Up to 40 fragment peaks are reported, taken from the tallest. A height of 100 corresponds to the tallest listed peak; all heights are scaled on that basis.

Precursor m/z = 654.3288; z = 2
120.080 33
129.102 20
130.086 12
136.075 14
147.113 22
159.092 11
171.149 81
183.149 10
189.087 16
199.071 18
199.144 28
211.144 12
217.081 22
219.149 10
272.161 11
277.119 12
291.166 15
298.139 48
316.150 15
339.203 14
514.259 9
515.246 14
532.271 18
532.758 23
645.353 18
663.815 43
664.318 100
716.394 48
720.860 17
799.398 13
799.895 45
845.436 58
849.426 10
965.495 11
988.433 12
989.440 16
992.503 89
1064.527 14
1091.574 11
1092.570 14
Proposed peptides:
* DTVFEAIQQEK: 0.99
Calculated monoisotopic mass: 1306.6405 Da; Error: +1.9 ppm; Share of listed intensity explained: 49%; Precursor neutral mass: 1306.643 Da
Identified fragments:
m/z 147.11: y(1)
m/z 532.27: y(4)
m/z 645.35: y(5)
m/z 716.39: y(6)
m/z 845.44: y(7)
m/z 992.50: y(8)
m/z 1091.57: y(9)
m/z 217.08: b(2)
m/z 316.15: b(3)
m/z 129.10: y(1)-H2O
m/z 130.09: y(1)-NH3
m/z 514.26: y(4)-H2O
m/z 515.25: y(4)-NH3
m/z 199.07: b(2)-H2O
m/z 298.14: b(3)-H2O
m/z 189.09: a(2)
m/z 277.12: FE internal
m/z 120.08: imm. F
m/z 1092.57: y(9) iso1

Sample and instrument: The sample was digested using trypsin. For these measurements the instrument was LTQ Orbitrap and fragmentation was done by HCD.